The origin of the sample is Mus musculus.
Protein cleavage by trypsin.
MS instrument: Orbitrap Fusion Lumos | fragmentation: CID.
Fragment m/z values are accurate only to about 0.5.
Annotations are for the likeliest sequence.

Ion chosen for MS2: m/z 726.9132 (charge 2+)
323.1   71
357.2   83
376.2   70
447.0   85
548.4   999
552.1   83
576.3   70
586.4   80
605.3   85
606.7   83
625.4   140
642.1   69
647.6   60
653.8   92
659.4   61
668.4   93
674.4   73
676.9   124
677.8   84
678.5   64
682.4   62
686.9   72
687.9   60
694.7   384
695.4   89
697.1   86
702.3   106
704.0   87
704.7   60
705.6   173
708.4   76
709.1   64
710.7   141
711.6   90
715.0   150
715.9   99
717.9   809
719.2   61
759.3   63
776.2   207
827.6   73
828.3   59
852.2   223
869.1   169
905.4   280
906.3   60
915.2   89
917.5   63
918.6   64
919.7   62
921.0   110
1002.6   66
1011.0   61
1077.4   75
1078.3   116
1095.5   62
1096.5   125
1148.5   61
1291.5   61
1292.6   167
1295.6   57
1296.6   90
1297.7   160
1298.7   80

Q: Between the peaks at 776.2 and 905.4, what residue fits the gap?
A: Gap 129.2: glutamate (E), residue mass 129.0.

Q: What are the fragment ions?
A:
mz,ion
1077.4,y7
376.2,b1
576.3,b3
776.2,b5
905.4,b6
1002.6,b7
659.4,y3-H2O
548.4,y2 or a3
717.9,parent-H2O^2+
906.3,b6 isotope

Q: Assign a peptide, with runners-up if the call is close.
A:
  (tmtpro)-AEAEAEPK(tmtpro): 95%

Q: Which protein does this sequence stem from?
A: Dual specificity protein phosphatase (Dusp9, Q7TNL7), residues 104 to 111; it is shared, with other genes numbering 1.